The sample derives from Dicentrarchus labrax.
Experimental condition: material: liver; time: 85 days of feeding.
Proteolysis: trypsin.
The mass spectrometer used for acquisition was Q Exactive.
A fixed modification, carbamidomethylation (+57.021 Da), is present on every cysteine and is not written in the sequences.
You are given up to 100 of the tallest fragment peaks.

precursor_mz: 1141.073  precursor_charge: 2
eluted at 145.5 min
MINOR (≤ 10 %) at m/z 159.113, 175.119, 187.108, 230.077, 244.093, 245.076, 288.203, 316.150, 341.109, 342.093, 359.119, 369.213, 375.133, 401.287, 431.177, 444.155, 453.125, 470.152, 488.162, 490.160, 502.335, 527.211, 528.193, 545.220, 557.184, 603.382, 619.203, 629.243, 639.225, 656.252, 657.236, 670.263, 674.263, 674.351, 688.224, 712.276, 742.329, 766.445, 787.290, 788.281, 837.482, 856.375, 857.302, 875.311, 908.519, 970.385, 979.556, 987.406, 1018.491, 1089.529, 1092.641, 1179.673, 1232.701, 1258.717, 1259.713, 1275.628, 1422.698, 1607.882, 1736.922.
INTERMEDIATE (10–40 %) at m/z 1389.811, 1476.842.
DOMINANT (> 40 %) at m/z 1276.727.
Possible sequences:
1. SVEDNEMSLPSLAAAYTTILR | high, 99%
Modified residues: none
Elemental formula: C98H161N25O35S
Intensity explained: 89%
Backbone bonds with an ion: 19 of 20
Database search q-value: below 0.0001
Stretches of unproven order: S1-V2
Marked peaks: 159.11: a2+; 175.12: y1+; 187.11: b2+; 230.08: int. DN; 244.09: int. NE; 245.08: int. ED; 288.20: y2+; 316.15: b3+; 341.11: int. EDN-H2O; 359.12: int. EDN; 369.21: int. PSLA; 375.13: int. NEM; 401.29: y3+; 431.18: b4+; 488.16: int. EDNE; 490.16: int. DNEM; 502.34: y4+; 527.21: b5-H2O+; 528.19: b5-NH3+; 545.22: b5+; 603.38: y5+; 656.25: b6-H2O+; 657.24: b6-NH3+; 674.26: b6+; 766.45: y6+; 787.29: b7-H2O+; 788.28: b7-NH3+; 837.48: y7+; 875.31: b8-NH3+; 908.52: y8+; 979.56: y9+; 987.41: b9-H2O+; 1092.64: y10+; 1179.67: y11+; 1258.72: y12-H2O+; 1259.71: y12-H2O+ 13C; 1276.73: y12+; 1389.81: y13+; 1476.84: y14+; 1607.88: y15+; 1736.92: y16+
Apparently also in the isolation window: SWDSLAEAFSVASAADALSNNR [z=2] - 1018.49: y10+; 1089.53: y11+; 1275.63: y13+; 1422.70: y14+